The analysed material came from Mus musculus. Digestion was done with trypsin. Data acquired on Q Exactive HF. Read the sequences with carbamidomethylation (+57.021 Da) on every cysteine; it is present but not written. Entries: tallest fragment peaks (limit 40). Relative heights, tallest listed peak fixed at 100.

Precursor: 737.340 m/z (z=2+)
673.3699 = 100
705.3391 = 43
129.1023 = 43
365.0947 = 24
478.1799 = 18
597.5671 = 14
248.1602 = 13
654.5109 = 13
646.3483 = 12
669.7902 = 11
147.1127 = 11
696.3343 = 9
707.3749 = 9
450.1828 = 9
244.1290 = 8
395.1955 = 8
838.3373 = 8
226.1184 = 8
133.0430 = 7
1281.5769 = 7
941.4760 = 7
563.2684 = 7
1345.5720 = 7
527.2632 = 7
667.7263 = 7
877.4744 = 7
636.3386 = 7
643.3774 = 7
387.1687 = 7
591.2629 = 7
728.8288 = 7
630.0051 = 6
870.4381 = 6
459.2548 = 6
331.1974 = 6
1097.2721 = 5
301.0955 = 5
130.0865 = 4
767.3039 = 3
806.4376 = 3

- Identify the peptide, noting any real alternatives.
  #1 KDCEAYALQM[+15.9949]TK - 99%

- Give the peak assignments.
  129.1023: y1-H2O, 130.0865: y1-NH3, 133.0430: imm. C(cam), 147.1127: y1, 226.1184: b2-H2O, 244.1290: b2, 248.1602: y2, 331.1974: y3-CH4SO, 395.1955: y3, 459.2548: y4-CH4SO, 636.3386: y5, 643.3774: y6-CH4SO, 705.3391: prec-CH4SO 2+, 707.3749: y6, 728.8288: prec-NH3 2+, 767.3039: b6, 806.4376: y7-CH4SO, 838.3373: b7, 870.4381: y7, 877.4744: y8-CH4SO, 941.4760: y8, 1281.5769: y11-CH4SO, 1345.5720: y11

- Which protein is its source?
  Exosome RNA helicase MTR4 (Mtrex, Q9CZU3), residues 395 to 406 (shared; other genes: 1).

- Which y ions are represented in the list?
  y1, y2, y3, y5, y6, y7, y8 and y11.

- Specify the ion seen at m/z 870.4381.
  m/z 870.4381 = y7; the last 7 residues (YALQMTK), charge 1+.